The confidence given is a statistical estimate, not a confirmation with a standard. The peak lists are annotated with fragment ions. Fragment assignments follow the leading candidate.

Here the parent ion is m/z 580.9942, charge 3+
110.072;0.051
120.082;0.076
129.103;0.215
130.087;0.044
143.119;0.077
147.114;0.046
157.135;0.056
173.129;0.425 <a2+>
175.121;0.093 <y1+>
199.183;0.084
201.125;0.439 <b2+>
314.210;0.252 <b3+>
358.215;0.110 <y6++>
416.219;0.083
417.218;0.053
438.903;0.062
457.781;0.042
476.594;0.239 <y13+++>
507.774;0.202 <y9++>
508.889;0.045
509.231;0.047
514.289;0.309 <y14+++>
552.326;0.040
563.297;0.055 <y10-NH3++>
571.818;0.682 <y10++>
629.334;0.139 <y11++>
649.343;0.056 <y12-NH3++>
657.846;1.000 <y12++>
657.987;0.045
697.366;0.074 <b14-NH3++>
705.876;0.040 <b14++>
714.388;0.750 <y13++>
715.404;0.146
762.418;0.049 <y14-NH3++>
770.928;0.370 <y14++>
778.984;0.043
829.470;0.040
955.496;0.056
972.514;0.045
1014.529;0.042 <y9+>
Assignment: SLLIGDKPSDLEAARR (99%)
Modified residues: none
Monoisotopic mass: 1739.9530 Da
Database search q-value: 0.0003
From protein: D,D-heptose 1,7-bisphosphate phosphatase (C3Y92_00680, A0A4V0YQC6)
Location: 132-147
Measured neutral mass: 1739.961 Da

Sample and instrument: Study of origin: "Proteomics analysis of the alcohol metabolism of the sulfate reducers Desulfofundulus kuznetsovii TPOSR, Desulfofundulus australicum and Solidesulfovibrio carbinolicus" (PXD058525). Experimental condition: material: cells; genotype: wild type; treatment: electron donor: methanol; dose: 20 mM; medium: sulfate basal medium with cobalt and vitamin B12; time: mid-exponential phase. Digest: trypsin. The peptide ions were fragmented by HCD; the mass spectrometer was Orbitrap Exploris 480.